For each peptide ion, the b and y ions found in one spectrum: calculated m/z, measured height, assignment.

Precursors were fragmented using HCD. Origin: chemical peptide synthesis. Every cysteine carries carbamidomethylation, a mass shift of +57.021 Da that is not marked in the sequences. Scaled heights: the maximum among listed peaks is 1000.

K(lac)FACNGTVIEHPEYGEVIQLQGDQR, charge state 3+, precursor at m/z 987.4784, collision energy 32
175.119;114 [y1]
303.178;1000 [y2]
348.192;862 [b2]
418.204;59 [y3]
419.229;899 [b3]
422.717;4 [y7²⁺]
475.226;260 [y4]
479.259;48 [y8²⁺]
528.793;7 [y9²⁺]
603.284;292 [y5]
703.357;5 [y12²⁺]
716.369;284 [y6]
750.324;56 [b6]
816.405;207 [y14²⁺]
844.427;335 [y7]
851.372;10 [b7]
859.896;7 [b14²⁺]
884.934;156 [y15²⁺]
888.406;14 [b15²⁺]
949.456;74 [y16²⁺]
952.928;14 [b16²⁺]
957.511;256 [y8]
1005.998;103 [y17²⁺]
1055.532;161 [y18²⁺]
1056.580;159 [y9]
1063.524;181 [b9]
1106.056;71 [y19²⁺]
1134.566;177 [y20²⁺]
1185.622;58 [y10]
1191.588;292 [y21²⁺]
1192.567;128 [b10]
1242.644;220 [y11]
1329.626;210 [b11]
1405.707;117 [y12]
1534.750;59 [y13]
1631.802;603 [y14]
1768.861;87 [y15]
1897.904;55 [y16]

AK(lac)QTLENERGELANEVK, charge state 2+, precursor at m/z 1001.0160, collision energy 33
147.113;351 [y1]
246.181;566 [y2]
272.160;1000 [b2]
375.224;118 [y3]
400.219;289 [b3]
430.230;57 [y8²⁺]
489.267;226 [y4]
501.267;219 [b4]
560.304;187 [y5]
664.826;116 [b11²⁺]
673.388;125 [y6]
801.410;79 [y14²⁺]
802.430;48 [y7]
857.436;102 [b7]
859.452;91 [y8]
865.439;141 [y15²⁺]
878.429;105 [b15²⁺]
965.497;68 [y16²⁺]
1015.553;102 [y9]
1144.596;111 [y10]
1258.639;186 [y11]
1328.644;385 [b11]
1387.681;224 [y12]
1441.728;221 [b12]
1500.765;108 [y13]
1512.765;231 [b13]
1601.813;188 [y14]
1626.808;160 [b14]
1729.871;174 [y15]
1755.851;288 [b15]
1854.919;79 [b16]

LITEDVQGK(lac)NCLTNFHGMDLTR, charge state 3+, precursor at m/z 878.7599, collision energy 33
175.119;359 [y1]
227.175;555 [b2]
276.167;112 [y2]
328.223;146 [b3]
389.251;487 [y3]
415.203;96 [y7²⁺]
457.266;23 [b4]
488.737;26 [y8²⁺]
504.278;229 [y4]
545.759;20 [y9²⁺]
572.293;117 [b5]
596.282;105 [y10²⁺]
635.318;140 [y5]
652.824;63 [y11²⁺]
671.361;39 [b6]
692.340;1000 [y6]
829.398;766 [y7]
918.430;109 [y15²⁺]
976.467;388 [y8]
1090.510;545 [y9]
1191.557;610 [y10]
1304.642;233 [y11]
1835.853;27 [y15]

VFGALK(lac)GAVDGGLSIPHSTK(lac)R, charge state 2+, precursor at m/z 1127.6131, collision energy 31
175.119;120 [y1]
247.144;18 [b2]
304.166;93 [b3]
375.203;168 [b4]
476.283;79 [y3]
488.287;84 [b5]
563.315;96 [y4]
612.838;2 [y11²⁺]
629.346;6 [b13²⁺]
688.403;119 [b6]
700.374;71 [y5]
745.424;48 [b7]
783.915;13 [y15²⁺]
797.426;1000 [y6]
816.461;112 [b8]
883.973;89 [y16²⁺]
889.975;2 [b18²⁺]
910.510;87 [y7]
915.530;115 [b9]
940.499;24 [b19²⁺]
940.515;24 [y17²⁺]
976.034;9 [y18²⁺]
997.543;122 [y8]
1004.545;86 [y19²⁺]
1030.557;58 [b10]
1078.079;11 [y20²⁺]
1087.578;9 [b11]
1144.600;30 [b12]
1167.648;32 [y10]
1224.670;243 [y11]
1257.684;37 [b13]
1339.696;207 [y12]
1344.716;25 [b14]
1438.765;105 [y13]
1457.800;28 [b15]
1509.802;55 [y14]
1566.823;210 [y15]
1691.911;10 [b17]
1766.940;63 [y16]
1778.944;11 [b18]
1879.991;8 [b19]
1880.024;8 [y17]

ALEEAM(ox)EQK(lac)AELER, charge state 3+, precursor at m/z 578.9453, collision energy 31
175.119;537 [y1]
185.128;604 [b2]
209.126;4 [y3²⁺]
273.648;3 [y4²⁺]
304.162;139 [y2]
314.171;114 [b3]
409.224;120 [y6²⁺]
417.246;325 [y3]
443.214;39 [b4]
473.254;16 [y7²⁺]
514.251;75 [b5]
546.288;551 [y4]
559.755;41 [b9²⁺]
595.274;19 [b10²⁺]
611.293;37 [y9²⁺]
617.325;1000 [y5]
646.811;42 [y10²⁺]
661.286;76 [b6]
711.332;6 [y11²⁺]
716.337;19 [b12²⁺]
790.329;66 [b7]
817.441;389 [y6]
918.387;82 [b8]
945.500;97 [y7]
1074.543;150 [y8]
1118.503;15 [b9]
1221.578;2 [y9]
1292.615;16 [y10]

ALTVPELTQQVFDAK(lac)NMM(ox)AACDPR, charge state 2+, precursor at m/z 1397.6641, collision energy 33
175.119;84 [y1]
185.128;85 [b2]
272.172;1000 [y2]
286.176;148 [b3]
385.245;18 [b4]
387.199;9 [y3]
1081.589;7 [b10]

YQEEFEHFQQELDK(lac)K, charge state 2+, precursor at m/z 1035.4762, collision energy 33
147.113;234 [y1]
292.129;297 [b2]
347.229;1000 [y2]
963.384;287 [b7]
1110.453;344 [b8]
1244.627;313 [y9]
1495.612;308 [b11]

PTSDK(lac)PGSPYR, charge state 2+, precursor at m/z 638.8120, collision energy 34
175.119;174 [y1]
199.108;131 [b2]
286.140;25 [b3]
338.182;9 [y2]
338.674;21 [y6²⁺]
401.167;165 [b4]
435.235;76 [y3]
438.732;26 [y7²⁺]
522.267;22 [y4]
579.289;76 [y5]
590.286;11 [y10²⁺]
601.283;64 [b5]
676.341;1000 [y6]
842.389;6 [b8]
876.457;394 [y7]
991.484;135 [y8]
1078.516;532 [y9]
1179.564;308 [y10]